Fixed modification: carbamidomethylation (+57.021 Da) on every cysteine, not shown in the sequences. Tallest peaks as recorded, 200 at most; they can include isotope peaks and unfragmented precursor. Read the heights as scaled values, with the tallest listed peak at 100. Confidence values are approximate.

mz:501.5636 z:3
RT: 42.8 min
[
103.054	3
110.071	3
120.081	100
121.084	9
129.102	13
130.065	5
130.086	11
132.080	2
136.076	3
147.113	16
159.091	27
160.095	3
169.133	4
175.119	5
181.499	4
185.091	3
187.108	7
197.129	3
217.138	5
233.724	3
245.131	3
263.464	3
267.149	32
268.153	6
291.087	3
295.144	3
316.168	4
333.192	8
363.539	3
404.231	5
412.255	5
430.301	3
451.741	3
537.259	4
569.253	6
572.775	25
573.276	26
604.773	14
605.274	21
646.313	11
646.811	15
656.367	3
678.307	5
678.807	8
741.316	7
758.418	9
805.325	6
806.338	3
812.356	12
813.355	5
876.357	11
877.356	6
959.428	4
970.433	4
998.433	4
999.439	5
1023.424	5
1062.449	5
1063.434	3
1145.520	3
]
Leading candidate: FFAGDRM[Oxidation]EEAWK
Confidence: 99%
Calculated mass: 1501.6660 Da
Precursor mass error: +2.0 ppm
Bonds covered: 6 of 11
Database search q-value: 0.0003
Taxon: Toxoplasma gondii
Observed mass: 1501.669 Da
Order not shown by the fragments: G4-E9
Peak labels: 120.081 (imm. F), 121.084 (imm. F iso1), 129.102 (y1-H2O), 130.086 (y1-NH3), 147.113 (y1), 159.091 (imm. W), 160.095 (imm. W iso1), 267.149 (a2), 268.153 (a2 iso1), 295.144 (b2), 316.168 (y2-NH3), 333.192 (y2), 404.231 (y3), 569.253 (y9²⁺), 572.775 (y10-CH4SO²⁺), 573.276 (y10-CH4SO²⁺ iso1), 604.773 (y10²⁺), 678.307 (y11²⁺), 678.807 (y11²⁺ iso1)

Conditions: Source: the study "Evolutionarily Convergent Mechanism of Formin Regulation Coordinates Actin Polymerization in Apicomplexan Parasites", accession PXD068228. Taxonomy: Toxoplasma gondii ME49. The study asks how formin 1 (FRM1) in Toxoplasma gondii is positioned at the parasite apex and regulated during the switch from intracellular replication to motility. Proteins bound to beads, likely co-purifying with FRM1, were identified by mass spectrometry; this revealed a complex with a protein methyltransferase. Sample details: strain: ME49; extract: in-gel tryptic digest. Cleaved with trypsin. Instrument | Orbitrap Eclipse.